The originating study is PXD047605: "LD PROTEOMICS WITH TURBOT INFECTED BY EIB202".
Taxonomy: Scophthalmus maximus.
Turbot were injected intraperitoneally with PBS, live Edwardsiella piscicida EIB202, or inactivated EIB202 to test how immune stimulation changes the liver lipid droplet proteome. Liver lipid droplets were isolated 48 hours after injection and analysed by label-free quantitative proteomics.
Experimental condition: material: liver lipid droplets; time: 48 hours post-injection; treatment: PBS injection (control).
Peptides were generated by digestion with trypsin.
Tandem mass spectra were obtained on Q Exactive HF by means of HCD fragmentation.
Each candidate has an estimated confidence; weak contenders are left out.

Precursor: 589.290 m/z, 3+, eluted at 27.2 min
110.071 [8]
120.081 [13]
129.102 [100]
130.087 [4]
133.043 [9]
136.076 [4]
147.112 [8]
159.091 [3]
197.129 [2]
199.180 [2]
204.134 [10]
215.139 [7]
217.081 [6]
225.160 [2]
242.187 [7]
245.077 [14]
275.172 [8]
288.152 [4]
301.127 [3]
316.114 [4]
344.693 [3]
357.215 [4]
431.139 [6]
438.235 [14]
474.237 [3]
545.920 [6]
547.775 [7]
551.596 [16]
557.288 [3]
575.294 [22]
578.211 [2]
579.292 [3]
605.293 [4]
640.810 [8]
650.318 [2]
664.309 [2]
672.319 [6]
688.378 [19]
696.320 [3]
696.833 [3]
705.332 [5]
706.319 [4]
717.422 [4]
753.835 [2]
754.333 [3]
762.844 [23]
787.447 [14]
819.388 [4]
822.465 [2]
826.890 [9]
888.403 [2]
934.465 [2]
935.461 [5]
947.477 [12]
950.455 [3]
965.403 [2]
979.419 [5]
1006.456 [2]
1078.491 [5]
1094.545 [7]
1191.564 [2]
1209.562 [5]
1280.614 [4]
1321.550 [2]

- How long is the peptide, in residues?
  A total of 15 residues.

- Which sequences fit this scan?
  LKDEADFC(cam)VIHYAGK (0.99)

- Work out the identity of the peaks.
  immonium H 110.071 | immonium F 120.081 | y1-H2O 129.102 | y1-NH3 130.087 | immonium C(cam) 133.043 | immonium Y 136.076 | y1 147.112 | y2 204.134 | int. DE-CO 217.081 | b2-NH3 225.160 | b2 242.187 | int. DE 245.077 | y3 275.172 | y5(2+) 288.152 | int. HY 301.127 | int. DEA 316.114 | y6(2+) 344.693 | b3 357.215 | int. DEAD 431.139 | y4 438.235 | y8(2+) 474.237 | y9(2+) 547.775 | y14(3+) 551.596 | b5 557.288 | y5 575.294 | y10(2+) 605.293 | y11(2+) 640.810 | b6 672.319 | y6 688.378 | y12-H2O(2+) 696.320 | y12(2+) 705.332 | y13-H2O(2+) 753.835 | y13-NH3(2+) 754.333 | y13(2+) 762.844 | y7 787.447 | b7 819.388 | y14(2+) 826.890 | y8 947.477 | b8 979.419 | b9 1078.491 | y9 1094.545 | b10 1191.564 | y10 1209.562 | y11 1280.614